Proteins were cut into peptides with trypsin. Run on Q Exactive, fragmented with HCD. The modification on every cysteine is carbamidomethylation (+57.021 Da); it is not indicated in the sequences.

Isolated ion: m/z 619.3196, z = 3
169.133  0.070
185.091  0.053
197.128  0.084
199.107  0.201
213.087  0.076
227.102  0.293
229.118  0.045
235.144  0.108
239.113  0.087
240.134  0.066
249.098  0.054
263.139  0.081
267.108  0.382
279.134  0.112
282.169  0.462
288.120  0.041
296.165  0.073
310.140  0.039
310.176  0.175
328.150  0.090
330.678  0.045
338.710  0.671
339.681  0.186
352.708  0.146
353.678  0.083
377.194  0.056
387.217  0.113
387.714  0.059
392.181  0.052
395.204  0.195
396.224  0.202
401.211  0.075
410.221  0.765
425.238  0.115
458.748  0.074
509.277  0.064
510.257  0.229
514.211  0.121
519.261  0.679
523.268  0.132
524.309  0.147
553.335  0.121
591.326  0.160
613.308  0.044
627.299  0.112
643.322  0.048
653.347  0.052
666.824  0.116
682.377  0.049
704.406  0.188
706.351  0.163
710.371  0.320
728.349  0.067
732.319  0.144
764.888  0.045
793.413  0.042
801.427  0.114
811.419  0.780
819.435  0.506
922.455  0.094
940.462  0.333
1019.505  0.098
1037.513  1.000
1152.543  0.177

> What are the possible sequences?
HEKPVLDPETGEITYK - 99%

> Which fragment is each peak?
m/z 169.133: int PV-28
m/z 185.091: int DP-28
m/z 197.128: int PV
m/z 199.107: int PE-28
m/z 213.087: int DP
m/z 227.102: int PE
m/z 229.118: int LD
m/z 239.113: a(2)
m/z 249.098: b(2)-18
m/z 267.108: b(2)
m/z 288.120: int ETG
m/z 296.165: b(5)(2+)
m/z 310.140: int PET-18
m/z 310.176: y(2)
m/z 328.150: int PET
m/z 352.708: b(6)(2+)
m/z 377.194: b(3)-18
m/z 395.204: b(3)
m/z 410.221: b(7)(2+)
m/z 425.238: int PVLD
m/z 458.748: b(8)(2+)
m/z 510.257: y(9)-18(2+)
m/z 514.211: int PETGE
m/z 519.261: y(9)(2+)
m/z 523.268: b(9)(2+)
m/z 524.309: y(4)
m/z 591.326: b(5)
m/z 627.299: int PETGEI
m/z 653.347: y(5)
m/z 666.824: b(12)(2+)
m/z 704.406: b(6)
m/z 710.371: y(6)
m/z 764.888: b(14)-18(2+)
m/z 793.413: y(7)-18
m/z 801.427: b(7)-18
m/z 811.419: y(7)
m/z 819.435: b(7)
m/z 922.455: y(8)-18
m/z 940.462: y(8)
m/z 1019.505: y(9)-18
m/z 1037.513: y(9)
m/z 1152.543: y(10)

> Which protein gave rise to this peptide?
Ribonucleoside-diphosphate reductase subunit alpha (nrdA, O66503), residues 497 to 512.

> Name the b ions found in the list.
b2, b3, b5, b6, b7, b8, b9 and b12.

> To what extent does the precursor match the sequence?
Compared with the calculated m/z (619.3194), the error amounts to +0.3 ppm.